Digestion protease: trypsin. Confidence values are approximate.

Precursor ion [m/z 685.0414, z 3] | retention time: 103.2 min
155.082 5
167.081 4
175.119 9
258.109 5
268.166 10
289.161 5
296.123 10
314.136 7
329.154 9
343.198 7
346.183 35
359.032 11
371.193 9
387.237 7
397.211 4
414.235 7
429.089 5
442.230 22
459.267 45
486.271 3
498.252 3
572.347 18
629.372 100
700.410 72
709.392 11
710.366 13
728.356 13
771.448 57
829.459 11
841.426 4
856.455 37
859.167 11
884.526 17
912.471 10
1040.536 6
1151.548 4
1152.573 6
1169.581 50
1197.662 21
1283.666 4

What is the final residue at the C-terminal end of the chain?
Arginine, symbol R.

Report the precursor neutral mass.
The m/z less the proton mass (1.00728), all multiplied by 3, is 2052.102 Da.

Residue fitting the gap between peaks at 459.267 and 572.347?
The step is 113.080; leucine or isoleucine (L/I) has residue mass 113.084 and matches it.

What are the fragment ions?
y1 +R at 175.119 | y2 +N at 289.161 | y3 +G at 346.183 | y4 +I at 459.267 | y5 +L at 572.347 | y6 +G at 629.372 | y7 +A at 700.410 | y8 +A at 771.448 | y9 +L at 884.526 | y12 +PSE at 1197.662 | b3 +AN[Deamidated]A at 258.109 | b4 +L at 371.193 | b5 +A at 442.230 | b8 +PGL at 709.392 | b9 +F at 856.455 | b11 +PS at 1040.536 | b12 +E at 1169.581 | y3-17 at 329.154 | a4 at 343.198 | a5 at 414.235 | int PG at 155.082 | int PGL at 268.166 | int PSE-18 at 296.123 | int PSE at 314.136 | int PSELA at 498.252

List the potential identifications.
AN[Deamidated]ALAPGLFPSELAAGLIGNR
P(correct): 0.98

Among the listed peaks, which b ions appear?
b3, b4, b5, b8, b9, b11 and b12.

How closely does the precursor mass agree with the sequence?
m/z (calc) = 685.0407; error = +1.0 ppm.

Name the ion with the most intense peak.
The annotation at m/z 629.372 is y6, which stands for the last 6 residues (GLIGNR), charge 1+.

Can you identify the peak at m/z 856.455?
m/z 856.455 represents b9, namely the first 9 residues (ANALAPGLF), charge 1+.